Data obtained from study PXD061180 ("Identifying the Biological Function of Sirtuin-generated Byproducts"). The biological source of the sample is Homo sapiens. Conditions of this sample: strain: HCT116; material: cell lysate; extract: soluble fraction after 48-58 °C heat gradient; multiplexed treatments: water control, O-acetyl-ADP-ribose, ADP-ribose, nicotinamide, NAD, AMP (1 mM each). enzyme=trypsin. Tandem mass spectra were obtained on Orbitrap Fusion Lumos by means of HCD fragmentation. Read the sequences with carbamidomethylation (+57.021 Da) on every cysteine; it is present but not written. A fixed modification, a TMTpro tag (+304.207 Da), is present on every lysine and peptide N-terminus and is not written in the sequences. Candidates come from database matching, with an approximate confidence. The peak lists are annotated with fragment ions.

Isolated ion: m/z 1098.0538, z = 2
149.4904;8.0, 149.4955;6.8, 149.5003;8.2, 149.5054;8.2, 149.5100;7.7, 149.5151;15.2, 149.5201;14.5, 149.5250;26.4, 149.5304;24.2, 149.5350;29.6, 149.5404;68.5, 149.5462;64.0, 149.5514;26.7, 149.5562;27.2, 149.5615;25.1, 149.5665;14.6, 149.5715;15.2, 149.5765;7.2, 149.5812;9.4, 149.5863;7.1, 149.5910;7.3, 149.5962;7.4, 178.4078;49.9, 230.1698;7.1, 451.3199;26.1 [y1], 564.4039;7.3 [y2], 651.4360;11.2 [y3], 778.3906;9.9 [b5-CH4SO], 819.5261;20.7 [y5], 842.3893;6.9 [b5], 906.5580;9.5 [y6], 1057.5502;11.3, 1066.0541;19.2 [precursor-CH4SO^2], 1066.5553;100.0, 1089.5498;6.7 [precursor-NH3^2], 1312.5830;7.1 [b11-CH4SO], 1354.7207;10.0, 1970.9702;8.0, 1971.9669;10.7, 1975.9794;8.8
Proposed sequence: STSM(ox)DSGSSESPASLK, 90%
PTMs: oxidation on M4; Molecular formula: C77[13C]14H153N19[15N]4O36S; Theoretical neutral mass: 2194.0920 Da; Mass error: +0.5 ppm; Explained intensity: 16%; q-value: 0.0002; Protein's organism: Homo sapiens; Precursor neutral mass: 2194.093 Da; Order taken from the database: S1-D5, S6-E10, P12-A13